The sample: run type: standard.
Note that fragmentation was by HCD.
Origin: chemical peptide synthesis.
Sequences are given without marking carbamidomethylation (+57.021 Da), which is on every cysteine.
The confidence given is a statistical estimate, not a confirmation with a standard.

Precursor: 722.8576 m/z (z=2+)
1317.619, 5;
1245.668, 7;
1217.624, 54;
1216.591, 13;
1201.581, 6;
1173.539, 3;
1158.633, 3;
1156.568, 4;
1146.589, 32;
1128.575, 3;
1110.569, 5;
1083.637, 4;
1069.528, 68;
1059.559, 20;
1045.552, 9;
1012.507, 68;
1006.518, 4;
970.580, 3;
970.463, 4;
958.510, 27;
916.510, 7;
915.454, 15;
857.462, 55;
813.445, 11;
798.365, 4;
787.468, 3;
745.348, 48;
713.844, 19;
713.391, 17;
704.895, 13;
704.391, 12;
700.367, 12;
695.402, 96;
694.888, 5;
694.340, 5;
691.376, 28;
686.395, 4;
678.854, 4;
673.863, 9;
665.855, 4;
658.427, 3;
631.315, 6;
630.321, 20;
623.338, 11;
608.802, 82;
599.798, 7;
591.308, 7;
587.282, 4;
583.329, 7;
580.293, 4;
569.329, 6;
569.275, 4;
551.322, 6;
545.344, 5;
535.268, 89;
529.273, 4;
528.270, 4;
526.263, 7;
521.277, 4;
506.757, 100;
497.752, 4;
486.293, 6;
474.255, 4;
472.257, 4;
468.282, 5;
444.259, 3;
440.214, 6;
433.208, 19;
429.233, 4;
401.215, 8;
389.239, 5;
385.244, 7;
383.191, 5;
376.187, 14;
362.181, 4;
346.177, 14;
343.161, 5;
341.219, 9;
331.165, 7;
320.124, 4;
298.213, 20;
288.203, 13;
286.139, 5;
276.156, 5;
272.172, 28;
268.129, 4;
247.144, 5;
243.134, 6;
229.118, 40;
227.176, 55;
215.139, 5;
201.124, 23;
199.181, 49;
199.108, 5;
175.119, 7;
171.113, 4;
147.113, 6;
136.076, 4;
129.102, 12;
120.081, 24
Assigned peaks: 120.081 -> immonium F; 171.113 -> int. GL; 175.119 -> y1; 201.124 -> a2; 229.118 -> b2; 272.172 -> y2; 286.139 -> int. GLD; 376.187 -> b3; 383.191 -> int. PGLD; 401.215 -> y3; 433.208 -> b4; 497.752 -> y9-18^2; 506.757 -> y9^2; 526.263 -> y10-18^2; 529.273 -> y4; 535.268 -> y10^2; 569.275 -> b6-18; 587.282 -> b6; 599.798 -> y11-18^2; 608.802 -> y11^2; 630.321 -> y5; 700.367 -> b7; 745.348 -> y6; 915.454 -> y8; 1012.507 -> y9; 1069.528 -> y10; 1173.539 -> b11; 1216.591 -> y11
Best match: DLFGPGLDTQEPR
Posterior probability: 99%
Molecular formula: C63H97N17O22; Bond coverage: 11 of 12; Measured neutral mass: 1443.701 Da
Probably co-isolated: LLASTTPEEILEK [z=2] - 147.113 -> y1; 227.176 -> b2; 276.156 -> y2; 298.213 -> b3; 385.244 -> b4; 389.239 -> y3; 486.293 -> b5; 857.462 -> y7; 958.510 -> y8; 1059.559 -> y9; 1146.589 -> y10; 1217.624 -> y11